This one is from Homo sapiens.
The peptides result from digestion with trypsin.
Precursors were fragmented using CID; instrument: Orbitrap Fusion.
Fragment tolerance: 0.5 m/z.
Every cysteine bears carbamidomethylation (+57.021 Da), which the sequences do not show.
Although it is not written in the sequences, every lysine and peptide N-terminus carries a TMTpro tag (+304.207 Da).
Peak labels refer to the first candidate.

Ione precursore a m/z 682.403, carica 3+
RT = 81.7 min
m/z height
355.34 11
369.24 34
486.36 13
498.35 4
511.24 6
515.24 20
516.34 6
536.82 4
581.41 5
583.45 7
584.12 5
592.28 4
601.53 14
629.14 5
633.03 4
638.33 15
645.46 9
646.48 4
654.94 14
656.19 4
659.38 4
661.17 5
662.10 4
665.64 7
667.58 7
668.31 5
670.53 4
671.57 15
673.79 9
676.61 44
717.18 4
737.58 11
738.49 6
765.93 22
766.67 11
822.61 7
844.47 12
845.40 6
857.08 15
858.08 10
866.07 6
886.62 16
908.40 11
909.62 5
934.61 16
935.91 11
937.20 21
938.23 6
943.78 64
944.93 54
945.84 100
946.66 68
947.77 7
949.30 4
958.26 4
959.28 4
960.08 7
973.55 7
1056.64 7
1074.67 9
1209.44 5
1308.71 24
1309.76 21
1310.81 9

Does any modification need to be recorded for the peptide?
No modification to report.

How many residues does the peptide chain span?
Length: 12 residues.

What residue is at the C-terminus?
R, arginine.

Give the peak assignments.
mz,ion
369.24,b1²⁺
486.36,b3²⁺
498.35,y4-NH3
515.24,y4
516.34,y4+i
536.82,b4²⁺
601.53,b5²⁺
654.94,y11²⁺
676.61,parent-H2O³⁺
737.58,b1
738.49,b1+i
765.93,b8²⁺
822.61,b9²⁺
844.47,y7
845.40,y7+i
886.62,b10²⁺
935.91,b11²⁺
943.78,a3
973.55,y8
1074.67,y9
1308.71,y11
1309.76,y11+i

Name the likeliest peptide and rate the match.
KPHTESLELQVR
Assignment confidence: 99%